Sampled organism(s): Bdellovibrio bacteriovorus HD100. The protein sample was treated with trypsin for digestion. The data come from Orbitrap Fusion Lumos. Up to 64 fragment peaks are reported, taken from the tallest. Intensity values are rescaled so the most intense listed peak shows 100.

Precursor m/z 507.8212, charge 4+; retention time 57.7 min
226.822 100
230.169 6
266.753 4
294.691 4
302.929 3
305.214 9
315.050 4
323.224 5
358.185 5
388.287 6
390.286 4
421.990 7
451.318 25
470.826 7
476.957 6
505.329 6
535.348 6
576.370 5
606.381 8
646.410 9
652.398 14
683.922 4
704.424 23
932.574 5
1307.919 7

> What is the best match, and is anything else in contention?
[+304.2071]-ISAQLAAEGK[+304.2071]K[+304.2071], probability 0.99

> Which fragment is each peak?
305.214 is tag ion | 451.318 is y1+ | 470.826 is y3++ | 505.329 is b2+ | 535.348 is y4++ | 576.370 is b3+ | 606.381 is y6++ | 704.424 is b4+

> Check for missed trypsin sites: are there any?
Total missed: 1 (after K10).

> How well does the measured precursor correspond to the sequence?
Theoretical m/z = 507.8213, thus error = -0.2 ppm.

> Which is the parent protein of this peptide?
Signal recognition particle receptor FtsY (ftsY, Q6MNR5), residues 221 to 231.

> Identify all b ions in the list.
b2, b3 and b4.